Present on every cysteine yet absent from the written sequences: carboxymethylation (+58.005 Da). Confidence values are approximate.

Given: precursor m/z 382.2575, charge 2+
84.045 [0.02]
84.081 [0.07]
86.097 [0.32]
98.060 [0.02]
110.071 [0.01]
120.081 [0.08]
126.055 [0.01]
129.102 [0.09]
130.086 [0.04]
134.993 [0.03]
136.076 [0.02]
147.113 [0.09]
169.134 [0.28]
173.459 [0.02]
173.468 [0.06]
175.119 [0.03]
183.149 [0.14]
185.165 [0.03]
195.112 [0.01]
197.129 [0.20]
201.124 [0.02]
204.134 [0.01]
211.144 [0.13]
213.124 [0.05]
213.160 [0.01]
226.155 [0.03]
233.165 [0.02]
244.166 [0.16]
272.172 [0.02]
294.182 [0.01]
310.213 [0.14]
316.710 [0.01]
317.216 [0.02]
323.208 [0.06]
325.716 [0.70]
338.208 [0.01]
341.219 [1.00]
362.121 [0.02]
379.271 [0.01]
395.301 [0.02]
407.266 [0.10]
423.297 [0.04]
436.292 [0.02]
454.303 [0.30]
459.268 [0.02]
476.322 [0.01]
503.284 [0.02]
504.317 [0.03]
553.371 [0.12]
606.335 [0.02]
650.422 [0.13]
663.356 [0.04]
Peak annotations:
- y1 +K, 147.11
- y2 +P, 244.17
- y3 +P, 341.22
- y4 +L, 454.30
- y5 +V, 553.37
- y6 +P, 650.42
- y6++, 325.72
- b2 +LP, 211.14
- b3 +V, 310.21
- b4 +L, 423.30
- y1-H2O, 129.10
- y1-NH3, 130.09
- y2-H2O, 226.16
- y3-H2O, 323.21
- y4-H2O, 436.29
- a2, 183.15
- a4, 395.30
- internal PV-CO, 169.13
- internal VL-CO, 185.17
- internal PP, 195.11
- internal PV, 197.13
- internal VL, 213.16
- internal PVLP, 407.27
- internal PVLPP, 504.32
- Imm-K-NH3, 84.08
- Imm-L/I, 86.10
Possible sequences: {"LPVLPPK": "98%"}
Chemical formula: C38H66N8O8; Error: +0.1 ppm; Matched intensity: 87%; Bond coverage: 6 of 6; Precursor neutral mass: 762.500 Da; Stretches of unproven order: none

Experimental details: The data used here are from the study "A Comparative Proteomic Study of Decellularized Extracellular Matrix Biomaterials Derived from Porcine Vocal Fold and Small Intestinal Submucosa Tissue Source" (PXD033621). The sample was obtained from Sus scrofa. Experimental condition: material: vocal fold; treatment: native (not decellularized). Peptides were generated by digestion with trypsin. Acquisition was done on Orbitrap Fusion.